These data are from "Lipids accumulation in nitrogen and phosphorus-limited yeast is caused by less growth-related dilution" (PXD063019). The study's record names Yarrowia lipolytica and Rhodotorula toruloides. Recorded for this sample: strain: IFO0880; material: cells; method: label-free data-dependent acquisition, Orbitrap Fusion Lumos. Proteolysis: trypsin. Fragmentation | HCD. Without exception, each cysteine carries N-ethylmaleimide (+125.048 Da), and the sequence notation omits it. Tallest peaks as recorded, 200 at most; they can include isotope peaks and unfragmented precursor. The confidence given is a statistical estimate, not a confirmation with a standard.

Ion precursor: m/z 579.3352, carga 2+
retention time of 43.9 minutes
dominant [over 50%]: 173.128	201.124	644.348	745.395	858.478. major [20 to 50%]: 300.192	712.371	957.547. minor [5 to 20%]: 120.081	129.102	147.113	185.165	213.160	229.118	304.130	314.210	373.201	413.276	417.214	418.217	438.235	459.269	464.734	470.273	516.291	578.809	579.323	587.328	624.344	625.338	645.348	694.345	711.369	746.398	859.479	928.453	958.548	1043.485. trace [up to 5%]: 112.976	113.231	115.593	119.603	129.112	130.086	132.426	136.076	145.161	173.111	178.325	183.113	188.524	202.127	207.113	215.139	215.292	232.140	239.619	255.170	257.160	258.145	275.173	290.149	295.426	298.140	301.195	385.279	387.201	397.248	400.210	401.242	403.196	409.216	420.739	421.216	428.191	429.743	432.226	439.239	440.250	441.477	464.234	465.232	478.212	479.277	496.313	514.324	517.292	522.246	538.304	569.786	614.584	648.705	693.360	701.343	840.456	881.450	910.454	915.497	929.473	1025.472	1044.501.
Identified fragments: 232.140 y2 | 459.269 y5 | 516.291 y6 | 587.328 y7 | 644.348 y8 | 745.395 y9 | 373.201 y9(2+) | 858.478 y10 | 429.743 y10(2+) | 957.547 y11 | 479.277 y11(2+) | 201.124 b2 | 300.192 b3 | 413.276 b4 | 514.324 b5 | 420.739 y10-H2O(2+) | 470.273 y11-H2O(2+) | 183.113 b2-H2O | 496.313 b5-H2O | 173.128 a2 | 385.279 a4 | 185.165 internal VI-CO | 213.160 internal VI | 215.139 internal IT | 314.210 internal VIT | 202.127 b2 iso1 | 301.195 b3 iso1 | 517.292 y6 iso1 | 645.348 y8 iso1 | 746.398 y9 iso1 | 859.479 y10 iso1 | 958.548 y11 iso1
Call: TVVITGAGGGLGR
Confidence: near certain, 99%
Modified residues: none; Monoisotopic mass: 1156.6564 Da; Bond coverage: 8 of 12; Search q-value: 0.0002; Observed mass: 1156.656 Da; Stretches of unproven order: T1-V2, G9-L11, G12-R13